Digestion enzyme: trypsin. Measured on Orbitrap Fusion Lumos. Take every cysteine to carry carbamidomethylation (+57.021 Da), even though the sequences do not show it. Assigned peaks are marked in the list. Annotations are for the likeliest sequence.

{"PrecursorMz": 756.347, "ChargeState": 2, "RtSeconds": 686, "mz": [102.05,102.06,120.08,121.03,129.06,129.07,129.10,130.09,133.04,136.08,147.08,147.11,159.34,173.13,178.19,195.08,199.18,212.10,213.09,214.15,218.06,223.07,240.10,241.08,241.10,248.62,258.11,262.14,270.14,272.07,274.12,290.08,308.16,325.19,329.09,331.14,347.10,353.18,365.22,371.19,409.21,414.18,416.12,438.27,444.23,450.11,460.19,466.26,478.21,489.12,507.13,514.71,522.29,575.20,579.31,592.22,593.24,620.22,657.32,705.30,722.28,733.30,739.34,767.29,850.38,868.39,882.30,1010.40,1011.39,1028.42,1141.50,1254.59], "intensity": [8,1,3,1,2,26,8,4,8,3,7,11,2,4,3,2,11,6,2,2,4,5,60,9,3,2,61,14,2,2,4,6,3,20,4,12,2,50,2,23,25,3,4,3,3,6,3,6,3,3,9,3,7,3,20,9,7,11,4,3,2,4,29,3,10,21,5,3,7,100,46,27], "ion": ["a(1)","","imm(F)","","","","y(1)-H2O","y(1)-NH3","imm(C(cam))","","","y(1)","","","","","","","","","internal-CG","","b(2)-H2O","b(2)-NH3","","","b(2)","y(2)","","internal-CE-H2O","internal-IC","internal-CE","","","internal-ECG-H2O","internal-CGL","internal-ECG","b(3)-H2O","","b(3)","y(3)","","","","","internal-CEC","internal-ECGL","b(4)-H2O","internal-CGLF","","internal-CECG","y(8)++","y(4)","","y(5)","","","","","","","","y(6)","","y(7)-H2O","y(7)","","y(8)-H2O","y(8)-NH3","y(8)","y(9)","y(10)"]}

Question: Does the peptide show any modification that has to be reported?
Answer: No.

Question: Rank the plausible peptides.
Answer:
1. EQLICECGLFDK (99%)